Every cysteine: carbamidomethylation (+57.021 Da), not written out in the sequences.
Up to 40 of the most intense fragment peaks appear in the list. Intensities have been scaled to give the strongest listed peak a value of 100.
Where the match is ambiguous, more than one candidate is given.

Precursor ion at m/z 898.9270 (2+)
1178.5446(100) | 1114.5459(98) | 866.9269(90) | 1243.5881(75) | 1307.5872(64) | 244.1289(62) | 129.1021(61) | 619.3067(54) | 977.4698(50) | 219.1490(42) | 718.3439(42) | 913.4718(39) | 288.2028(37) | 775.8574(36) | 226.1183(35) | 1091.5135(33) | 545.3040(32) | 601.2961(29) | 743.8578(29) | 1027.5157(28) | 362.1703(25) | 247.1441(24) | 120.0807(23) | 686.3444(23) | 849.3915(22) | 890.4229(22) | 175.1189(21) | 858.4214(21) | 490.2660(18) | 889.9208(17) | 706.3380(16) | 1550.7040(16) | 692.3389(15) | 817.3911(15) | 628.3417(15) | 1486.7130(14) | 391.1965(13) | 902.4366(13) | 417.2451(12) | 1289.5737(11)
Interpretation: VFDKESNGT(+27.99)VM(+15.99)GAELR
Chance of being right: 0.85
Other possibilities: none found
Modifications: formylation on T9 and oxidation on M11
Monoisotopic mass: 1795.8411 Da
Backbone bonds with an ion: 12 of 15
From protein: Myosin light chain 4 (MYL4, P12829)
Position in protein: 141-156
Organism: Homo sapiens
Stretches of unproven order: G8-V10, G12-A13
Ion assignments: 175.1189 y1 +R, 288.2028 y2 +L, 417.2451 y3 +E, 545.3040 y5 +GA, 692.3389 y6 +M(+15.99), 977.4698 y9 +GT(+27.99)V, 1091.5135 y10 +N, 1178.5446 y11 +S, 1307.5872 y12 +E, 718.3439 y13^2+ +K, 1550.7040 y14 +D, 775.8574 y14^2+, 849.3915 y15^2+ +F, 247.1441 b2 +VF, 362.1703 b3 +D, 490.2660 b4 +K, 619.3067 b5 +E, 706.3380 b6 +S, 628.3417 y6-64, 902.4366 y8-18, 913.4718 y9-64, 1027.5157 y10-64, 1114.5459 y11-64, 1243.5881 y12-64, 1289.5737 y12-18, 686.3444 y13-64^2+, 1486.7130 y14-64, 743.8578 y14-64^2+, 817.3911 y15-64^2+, 601.2961 b5-18, 219.1490 a2, 866.9269 prec-64^2+, 889.9208 prec-18^2+, 244.1289 internal-DK, 391.1965 internal-FDK, 120.0807 F immonium, 890.4229 prec-18^2+ isotope

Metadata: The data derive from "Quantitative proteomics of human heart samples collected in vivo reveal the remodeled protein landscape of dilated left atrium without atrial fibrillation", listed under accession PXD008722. Sample from Homo sapiens. Experimental condition: material: right atrium biopsy; clinical group: mitral valve regurgitation; fraction: 1. For digestion, trypsin was used. How were the spectra acquired? On Q Exactive, using HCD.